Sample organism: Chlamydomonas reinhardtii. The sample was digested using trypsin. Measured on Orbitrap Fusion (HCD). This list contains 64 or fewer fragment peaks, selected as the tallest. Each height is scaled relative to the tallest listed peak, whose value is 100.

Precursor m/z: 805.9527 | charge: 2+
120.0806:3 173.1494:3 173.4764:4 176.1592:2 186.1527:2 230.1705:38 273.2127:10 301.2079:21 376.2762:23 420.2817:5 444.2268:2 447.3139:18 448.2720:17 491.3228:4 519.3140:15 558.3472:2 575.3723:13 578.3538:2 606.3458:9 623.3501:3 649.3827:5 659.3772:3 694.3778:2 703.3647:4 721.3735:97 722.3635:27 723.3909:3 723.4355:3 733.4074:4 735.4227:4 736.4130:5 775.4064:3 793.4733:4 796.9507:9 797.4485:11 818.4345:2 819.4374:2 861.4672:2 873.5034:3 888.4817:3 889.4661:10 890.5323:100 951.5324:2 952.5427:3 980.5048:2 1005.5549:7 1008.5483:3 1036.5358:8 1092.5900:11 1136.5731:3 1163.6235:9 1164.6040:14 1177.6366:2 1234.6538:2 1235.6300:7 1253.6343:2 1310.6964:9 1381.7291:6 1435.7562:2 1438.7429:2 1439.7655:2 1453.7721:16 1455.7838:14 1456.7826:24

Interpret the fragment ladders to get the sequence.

Converting the precursor at m/z 805.9527 (2+) to neutral mass gives 1609.891 Da.

In the y series, reading runs from the C-terminus and begins at water plus a proton (19.018):
y1 376.2762: +357.2584 = K(+229.16)
y2 447.3139: +71.0377 = A
y3 575.3723: +128.0584 = Q
y5 793.4733: +218.1010 = a gap that may be A + F (this step gives no order)
y6 890.5323: +97.0590 = P
y7 1005.5549: +115.0226 = D
y8 1092.5900: +87.0351 = S
y9 1163.6235: +71.0335 = A
y10 1310.6964: +147.0729 = F
Subtracting the last y ion from MH+: 300.20 = A with the terminal +229.16

The b series is read from the N-terminus and starts from a proton (1.007):
b1 301.2079: +300.2006 = A with the terminal +229.16
b2 448.2720: +147.0641 = F
b3 519.3140: +71.0420 = A
b4 606.3458: +87.0318 = S
b5 721.3735: +115.0277 = D
b7 889.4661: +168.0926 = a gap that may be A + P (this step gives no order)
b8 1036.5358: +147.0697 = F
b10 1235.6300: +199.0942 = a gap that may be A + Q (this step gives no order)
MH+ - H2O - last b ion: 357.26 = K(+229.16)

Between the cleavages of b 889.4661 and y 793.4733, by the precursor mass: 71.03 = A

Spectrum assigned to (tmt)-AFASDPAFQAK(tmt) (calc. 1609.887 Da).

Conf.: near certain
Peak annotations:
ion	m/z
y(1)	376.2762
y(2)	447.3139
y(3)	575.3723
y(5)	793.4733
y(6)	890.5323
y(7)	1005.5549
y(8)	1092.5900
y(9)	1163.6235
y(10)	1310.6964
b(1)	301.2079
b(2)	448.2720
b(3)	519.3140
b(4)	606.3458
b(5)	721.3735
b(7)	889.4661
b(8)	1036.5358
b(10)	1235.6300
y(3)-NH3	558.3472
y(6)-NH3	873.5034
b(5)-H2O	703.3647
a(1)	273.2127
a(2)	420.2817
a(3)	491.3228
a(4)	578.3538
a(7)	861.4672
precursor-H2O^2	796.9507
PAFQ internal	444.2268
immonium F	120.0806
whole tag	230.1705
precursor-H2O^2 isotope	797.4485